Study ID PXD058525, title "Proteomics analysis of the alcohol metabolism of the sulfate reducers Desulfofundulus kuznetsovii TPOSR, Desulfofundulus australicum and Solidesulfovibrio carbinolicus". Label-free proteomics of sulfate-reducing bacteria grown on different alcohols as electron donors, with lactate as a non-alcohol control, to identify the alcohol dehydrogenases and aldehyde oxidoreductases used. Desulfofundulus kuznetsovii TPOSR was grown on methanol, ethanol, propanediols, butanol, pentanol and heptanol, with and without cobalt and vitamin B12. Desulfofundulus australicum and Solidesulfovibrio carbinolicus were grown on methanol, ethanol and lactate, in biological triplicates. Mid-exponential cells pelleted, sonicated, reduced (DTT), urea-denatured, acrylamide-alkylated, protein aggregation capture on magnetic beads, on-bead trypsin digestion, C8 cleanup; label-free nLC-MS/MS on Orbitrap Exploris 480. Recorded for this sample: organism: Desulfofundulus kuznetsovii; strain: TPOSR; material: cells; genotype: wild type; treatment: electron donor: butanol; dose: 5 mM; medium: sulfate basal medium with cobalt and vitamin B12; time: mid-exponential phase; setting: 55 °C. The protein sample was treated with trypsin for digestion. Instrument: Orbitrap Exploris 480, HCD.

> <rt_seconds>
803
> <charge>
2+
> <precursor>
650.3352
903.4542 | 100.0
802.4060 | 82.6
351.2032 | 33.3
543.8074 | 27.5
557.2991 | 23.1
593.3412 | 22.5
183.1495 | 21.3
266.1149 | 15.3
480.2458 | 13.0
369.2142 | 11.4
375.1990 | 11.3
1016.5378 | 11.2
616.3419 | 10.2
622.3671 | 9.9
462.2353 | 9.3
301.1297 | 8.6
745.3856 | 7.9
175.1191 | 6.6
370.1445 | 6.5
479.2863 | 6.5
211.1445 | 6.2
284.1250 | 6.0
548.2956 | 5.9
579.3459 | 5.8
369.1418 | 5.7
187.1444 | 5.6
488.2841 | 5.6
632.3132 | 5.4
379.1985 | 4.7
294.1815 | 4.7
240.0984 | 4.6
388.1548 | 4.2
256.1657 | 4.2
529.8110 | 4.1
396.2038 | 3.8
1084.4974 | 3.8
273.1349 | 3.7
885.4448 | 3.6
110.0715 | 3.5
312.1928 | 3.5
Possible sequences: {"EGPITGEQIAER": "99%"}
Theoretical neutral mass: 1298.6466 Da
Precursor mass error: +7.1 ppm
Backbone bonds with an ion: 9 of 11
Precursor neutral mass: 1298.656 Da
Order not fixed by the main ion series: E1-G2, A10-E11
Assigned peaks:
mz,ion
175.12,y1
183.15,PI-CO internal
211.14,PI internal
266.11,b3-H2O
284.13,b3
294.18,PIT-H2O internal
312.19,PIT internal
369.21,GPIT internal
375.20,y3
379.20,b4-H2O
480.25,b5-H2O
488.28,y4
548.30,y10-H2O++
557.30,y10++
616.34,y5
745.39,y6
802.41,y7
885.44,y8-H2O
903.45,y8
1016.54,y9